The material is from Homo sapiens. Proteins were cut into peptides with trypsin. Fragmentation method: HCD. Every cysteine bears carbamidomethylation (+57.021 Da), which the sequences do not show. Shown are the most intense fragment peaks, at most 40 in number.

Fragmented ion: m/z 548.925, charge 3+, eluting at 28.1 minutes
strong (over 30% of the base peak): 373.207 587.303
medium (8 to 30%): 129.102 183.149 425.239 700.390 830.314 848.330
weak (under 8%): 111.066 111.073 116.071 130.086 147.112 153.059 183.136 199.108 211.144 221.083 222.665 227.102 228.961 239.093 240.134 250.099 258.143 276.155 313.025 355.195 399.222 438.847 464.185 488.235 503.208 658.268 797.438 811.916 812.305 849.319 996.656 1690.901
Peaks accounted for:
- 147.112: y1 +K
- 276.155: y2 +E
- 373.207: y3 +P
- 488.235: y4 +D
- 587.303: y5 +V
- 700.390: y6 +I
- 797.438: y7 +P
- 399.222: y7++
- 848.330: b8
- 129.102: y1-H2O
- 130.086: y1-NH3
- 258.143: y2-H2O
- 355.195: y3-H2O
- 658.268: b6-H2O
- 830.314: b8-H2O
- 464.185: b9-H2O++
- 183.149: internal PI-CO
- 199.108: internal PE-CO
- 211.144: internal PI
- 227.102: internal PE
- 425.239: internal DPIV
Best hit: ESEKSDGDPIVDPEK (0.99)
Modifications: none
Backbone bonds with an ion: 7 of 14
Species: Homo sapiens
Neutral mass: 1643.753 Da